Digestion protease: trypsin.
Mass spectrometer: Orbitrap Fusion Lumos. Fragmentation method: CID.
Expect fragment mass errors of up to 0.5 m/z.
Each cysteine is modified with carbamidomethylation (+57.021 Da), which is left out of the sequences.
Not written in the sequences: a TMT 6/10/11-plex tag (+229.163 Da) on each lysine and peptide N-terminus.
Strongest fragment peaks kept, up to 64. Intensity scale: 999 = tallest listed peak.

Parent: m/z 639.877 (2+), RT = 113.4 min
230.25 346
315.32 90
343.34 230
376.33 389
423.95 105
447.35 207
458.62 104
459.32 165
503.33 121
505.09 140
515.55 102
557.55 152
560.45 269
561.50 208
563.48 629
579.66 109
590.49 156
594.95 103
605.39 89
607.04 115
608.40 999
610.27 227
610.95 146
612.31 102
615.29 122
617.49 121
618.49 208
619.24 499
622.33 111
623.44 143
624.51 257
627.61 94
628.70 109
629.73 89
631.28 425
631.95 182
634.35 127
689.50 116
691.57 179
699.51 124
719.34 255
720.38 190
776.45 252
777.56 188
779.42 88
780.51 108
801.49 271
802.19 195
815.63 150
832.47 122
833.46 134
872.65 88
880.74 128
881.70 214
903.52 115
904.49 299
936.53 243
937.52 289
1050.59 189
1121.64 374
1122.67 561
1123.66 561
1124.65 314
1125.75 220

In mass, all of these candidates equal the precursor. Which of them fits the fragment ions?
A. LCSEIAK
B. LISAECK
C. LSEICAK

Which one? A, LCSEIAK.

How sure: firm
Annotated peaks:
315.32 → a1
343.34 → b1
376.33 → y1
447.35 → y2
503.33 → b2
560.45 → y3
590.49 → b3
631.28 → prec-H2O²⁺
689.50 → y4
719.34 → b4
776.45 → y5
832.47 → b5
903.52 → b6
936.53 → y6